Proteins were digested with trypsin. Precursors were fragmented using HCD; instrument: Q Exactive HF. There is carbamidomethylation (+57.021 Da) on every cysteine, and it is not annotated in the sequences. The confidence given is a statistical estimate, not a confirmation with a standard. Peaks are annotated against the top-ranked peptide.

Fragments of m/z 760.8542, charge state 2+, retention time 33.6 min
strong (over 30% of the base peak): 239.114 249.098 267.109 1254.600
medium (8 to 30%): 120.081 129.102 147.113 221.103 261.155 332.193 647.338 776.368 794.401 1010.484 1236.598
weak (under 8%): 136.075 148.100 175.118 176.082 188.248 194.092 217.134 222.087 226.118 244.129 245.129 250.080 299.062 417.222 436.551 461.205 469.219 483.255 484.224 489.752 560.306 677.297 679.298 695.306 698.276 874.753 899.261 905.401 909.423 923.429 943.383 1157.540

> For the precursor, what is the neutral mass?
Take the m/z, subtract 1.00728, multiply what remains by 2, and you get 1519.694 Da.

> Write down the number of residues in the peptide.
It contains 13 residues.

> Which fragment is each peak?
y(1) at 147.113, y(2) at 261.155, y(3) at 332.193, y(5) at 560.306, y(6) at 647.338, y(7) at 794.401, y(8) at 909.423, y(9) at 1010.484, y(10) at 1157.540, y(11) at 1254.600, b(2) at 267.109, y(1)-H2O at 129.102, y(2)-NH3 at 244.129, y(11)-H2O at 1236.598, b(2)-H2O at 249.098, b(8)-H2O at 943.383, b(12)-NH3^2 at 679.298, a(2) at 239.114, int PF-CO at 217.134, int PF at 245.129, int PFTD at 461.205, int PFTDFS at 695.306, Imm-F at 120.081

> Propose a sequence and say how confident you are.
HEPFTDFSVEANK (99%)

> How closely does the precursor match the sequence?
By calculation the m/z is 760.8544, which means an error of -0.3 ppm.

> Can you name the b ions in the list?
b2.

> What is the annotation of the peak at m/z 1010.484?
At m/z 1010.484 the ion is y(9), which denotes the last 9 residues (TDFSVEANK), charge 1+.